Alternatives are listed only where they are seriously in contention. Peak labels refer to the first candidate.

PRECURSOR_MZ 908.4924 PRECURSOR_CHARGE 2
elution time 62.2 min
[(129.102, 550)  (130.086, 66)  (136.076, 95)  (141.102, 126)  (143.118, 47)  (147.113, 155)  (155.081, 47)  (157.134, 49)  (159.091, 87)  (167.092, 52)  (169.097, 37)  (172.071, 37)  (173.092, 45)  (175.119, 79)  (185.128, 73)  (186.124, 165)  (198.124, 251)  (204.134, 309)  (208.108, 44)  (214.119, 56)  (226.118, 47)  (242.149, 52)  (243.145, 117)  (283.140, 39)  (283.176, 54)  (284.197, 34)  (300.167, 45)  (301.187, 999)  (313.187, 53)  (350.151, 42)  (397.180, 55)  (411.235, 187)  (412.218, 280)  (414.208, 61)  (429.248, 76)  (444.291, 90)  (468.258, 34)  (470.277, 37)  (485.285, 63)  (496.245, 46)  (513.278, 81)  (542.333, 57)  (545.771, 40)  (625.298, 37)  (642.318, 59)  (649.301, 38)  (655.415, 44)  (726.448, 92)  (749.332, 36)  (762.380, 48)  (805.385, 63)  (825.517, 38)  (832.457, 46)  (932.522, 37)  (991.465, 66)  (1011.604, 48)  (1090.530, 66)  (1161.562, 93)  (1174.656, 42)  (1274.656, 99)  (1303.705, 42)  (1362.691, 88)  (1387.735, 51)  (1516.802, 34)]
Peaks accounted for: [(301.187, "y3"), (129.102, "y1-H2O"), (204.134, "y2"), (412.218, "y4-NH3"), (411.235, "y4-H2O"), (186.124, "y2-H2O"), (147.113, "y1"), (243.145, "b2"), (1274.656, "b11"), (136.076, "Imm-Y"), (1161.562, "b10"), (726.448, "y7"), (159.091, "Imm-W"), (513.278, "b5"), (429.248, "y4"), (185.128, "int(AL)"), (991.465, "b8"), (130.086, "y1-NH3"), (1090.530, "b9"), (485.285, "a5"), (805.385, "b7"), (414.208, "b4"), (642.318, "b6"), (542.333, "y5"), (214.119, "int(NV)"), (397.180, "b4-NH3"), (283.176, "y3-H2O"), (242.149, "int(IQ)"), (1387.735, "b12"), (157.134, "int(AL-CO)"), (1011.604, "y9"), (155.081, "int(PG)"), (226.118, "b2-NH3"), (496.245, "b5-NH3"), (300.167, "b3"), (655.415, "y6"), (1174.656, "y10"), (1303.705, "y11"), (350.151, "int(YW)"), (545.771, "b9^2"), (283.140, "b3-NH3"), (825.517, "y8"), (470.277, "int(WVAL)"), (172.071, "int(GN)"), (625.298, "b6-NH3"), (1516.802, "y13"), (284.197, "int(VAL)")]
Ranked matches:
1) [Carbamidomethyl]-GKGNVEYWVALIQPGK [moderate]
2) GK[Carbamidomethyl]GNVEYWVALIQPGK [very weak]
Neutral mass: 1814.970 Da

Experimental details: The specimen is from Escherichia coli. Protein digestion was performed with trypsin. Mass spectrometer: Q Exactive. Fragmentation method: HCD.